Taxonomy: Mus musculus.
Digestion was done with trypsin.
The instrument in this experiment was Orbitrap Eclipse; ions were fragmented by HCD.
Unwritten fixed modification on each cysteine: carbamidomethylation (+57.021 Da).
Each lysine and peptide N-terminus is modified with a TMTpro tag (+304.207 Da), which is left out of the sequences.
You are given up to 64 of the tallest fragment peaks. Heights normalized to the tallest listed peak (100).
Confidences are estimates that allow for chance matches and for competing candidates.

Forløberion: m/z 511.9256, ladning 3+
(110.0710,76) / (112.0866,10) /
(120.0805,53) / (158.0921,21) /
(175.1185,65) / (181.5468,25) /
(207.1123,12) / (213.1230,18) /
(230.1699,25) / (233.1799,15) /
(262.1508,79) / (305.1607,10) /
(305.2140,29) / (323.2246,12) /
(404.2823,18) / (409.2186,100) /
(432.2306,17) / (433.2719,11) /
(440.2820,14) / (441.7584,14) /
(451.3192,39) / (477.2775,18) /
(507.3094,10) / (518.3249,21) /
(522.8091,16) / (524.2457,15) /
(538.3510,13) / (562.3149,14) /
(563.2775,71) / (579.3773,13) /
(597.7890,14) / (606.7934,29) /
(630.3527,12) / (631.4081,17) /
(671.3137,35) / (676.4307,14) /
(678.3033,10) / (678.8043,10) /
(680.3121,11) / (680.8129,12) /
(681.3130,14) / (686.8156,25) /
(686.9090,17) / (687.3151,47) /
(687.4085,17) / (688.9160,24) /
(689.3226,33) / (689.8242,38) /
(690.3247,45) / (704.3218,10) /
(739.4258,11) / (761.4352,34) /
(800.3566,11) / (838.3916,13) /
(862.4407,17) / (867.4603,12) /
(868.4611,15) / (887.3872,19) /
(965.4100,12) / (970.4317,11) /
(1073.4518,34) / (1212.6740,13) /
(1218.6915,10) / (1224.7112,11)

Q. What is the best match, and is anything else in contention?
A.
* RGESEFDSFR	99%

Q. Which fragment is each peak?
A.
y3 409.2186
b7²⁺ 563.2775
y1 175.1185
imm. F 120.0805
y5 671.3137
y9 1073.4518
intact tag 305.2140
b8²⁺ 606.7934
y1-NH3 158.0921
y7 887.3872
b5²⁺ 432.2306
y4 524.2457
b8-H2O²⁺ 597.7890
b3-NH3 630.3527
y6 800.3566
imm. R-NH3 112.0866
y2-NH3 305.1607

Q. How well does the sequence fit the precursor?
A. By calculation the m/z is 511.9254, which means an error of +0.4 ppm.